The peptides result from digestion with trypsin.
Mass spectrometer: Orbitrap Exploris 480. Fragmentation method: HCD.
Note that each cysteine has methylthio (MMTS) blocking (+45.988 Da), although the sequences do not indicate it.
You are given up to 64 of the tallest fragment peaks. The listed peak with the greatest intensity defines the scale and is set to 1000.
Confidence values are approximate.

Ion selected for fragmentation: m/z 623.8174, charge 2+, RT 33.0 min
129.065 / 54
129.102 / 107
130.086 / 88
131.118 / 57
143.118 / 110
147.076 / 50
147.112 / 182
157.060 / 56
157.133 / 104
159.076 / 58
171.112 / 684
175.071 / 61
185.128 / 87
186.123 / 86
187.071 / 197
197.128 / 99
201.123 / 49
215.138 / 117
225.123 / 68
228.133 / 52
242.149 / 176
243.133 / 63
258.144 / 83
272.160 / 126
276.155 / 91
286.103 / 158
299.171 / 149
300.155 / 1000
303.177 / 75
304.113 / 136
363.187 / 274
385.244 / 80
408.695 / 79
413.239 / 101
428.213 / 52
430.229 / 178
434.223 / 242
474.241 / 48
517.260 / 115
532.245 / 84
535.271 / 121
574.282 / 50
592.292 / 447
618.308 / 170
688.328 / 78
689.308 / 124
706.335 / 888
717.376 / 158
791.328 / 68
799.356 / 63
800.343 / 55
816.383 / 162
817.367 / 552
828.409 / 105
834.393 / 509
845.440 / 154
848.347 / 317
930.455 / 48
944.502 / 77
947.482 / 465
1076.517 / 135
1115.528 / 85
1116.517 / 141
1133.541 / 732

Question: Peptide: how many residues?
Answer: A total of 12 residues.

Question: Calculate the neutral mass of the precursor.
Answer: Mass (neutral) 1245.620 Da, computed as (m/z − 1.00728) × 2.

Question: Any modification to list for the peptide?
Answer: No, nothing to report.

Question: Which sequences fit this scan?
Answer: IGELQNGTASEK (0.99)

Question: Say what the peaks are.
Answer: 147.112 -> y1; 276.155 -> y2; 363.187 -> y3; 434.223 -> y4; 535.271 -> y5; 592.292 -> y6; 706.335 -> y7; 834.393 -> y8; 947.482 -> y9; 474.241 -> y9^2+; 1076.517 -> y10; 1133.541 -> y11; 171.112 -> b2; 300.155 -> b3; 413.239 -> b4; 129.102 -> y1-H2O; 130.086 -> y1-NH3; 258.144 -> y2-H2O; 517.260 -> y5-H2O; 574.282 -> y6-H2O; 688.328 -> y7-H2O; 689.308 -> y7-NH3; 816.383 -> y8-H2O; 817.367 -> y8-NH3; 408.695 -> y8-H2O^2+; 930.455 -> y9-NH3; 1115.528 -> y11-H2O; 1116.517 -> y11-NH3; 143.118 -> a2; 272.160 -> a3; 385.244 -> a4; 159.076 -> internal-GT; 187.071 -> internal-GE; 215.138 -> internal-EL-CO; 225.123 -> internal-EL-H2O; 242.149 -> internal-LQ; 243.133 -> internal-EL; 428.213 -> internal-GELQ
Apparently also in the isolation window: SSEVQVTSPADK, charge 2, m/z 624.31; its peaks: 175.071 -> b2; 304.113 -> b3; 430.229 -> y4; 618.308 -> y6; 717.376 -> y7; 845.440 -> y8; 944.502 -> y9